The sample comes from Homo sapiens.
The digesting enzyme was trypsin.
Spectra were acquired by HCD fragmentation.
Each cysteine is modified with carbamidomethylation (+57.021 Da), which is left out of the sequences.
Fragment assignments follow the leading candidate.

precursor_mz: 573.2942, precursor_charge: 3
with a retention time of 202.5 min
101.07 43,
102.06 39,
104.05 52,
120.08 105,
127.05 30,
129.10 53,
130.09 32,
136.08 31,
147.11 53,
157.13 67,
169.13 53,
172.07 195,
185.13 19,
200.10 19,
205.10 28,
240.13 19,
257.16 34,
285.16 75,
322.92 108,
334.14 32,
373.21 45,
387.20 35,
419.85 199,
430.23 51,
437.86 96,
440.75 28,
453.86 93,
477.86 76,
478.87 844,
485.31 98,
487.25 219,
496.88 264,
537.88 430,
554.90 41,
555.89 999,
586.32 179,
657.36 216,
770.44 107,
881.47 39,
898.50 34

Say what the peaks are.
147.11	y1 +K
373.21	y3 +PE
430.23	y4 +G
487.25	y5 +G
586.32	y6 +V
657.36	y7 +A
770.44	y8 +L
898.50	y9 +Q
172.07	b2 +GN
285.16	b3 +L
129.10	y1-H2O
130.09	y1-NH3
440.75	y9-H2O 2+
257.16	a3
334.14	FGE internal
101.07	Imm-Q
102.06	Imm-E
104.05	Imm-M
120.08	Imm-F

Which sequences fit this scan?
GNLFGEMAQLAVGGPEK
Posterior probability: 0.99

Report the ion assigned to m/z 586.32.
The peak at m/z 586.32 belongs to y6, i.e. the last 6 residues (VGGPEK), charge 1+.

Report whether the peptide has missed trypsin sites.
None were missed.

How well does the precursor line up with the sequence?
+6.0 ppm, based on a calculated m/z of 573.2908.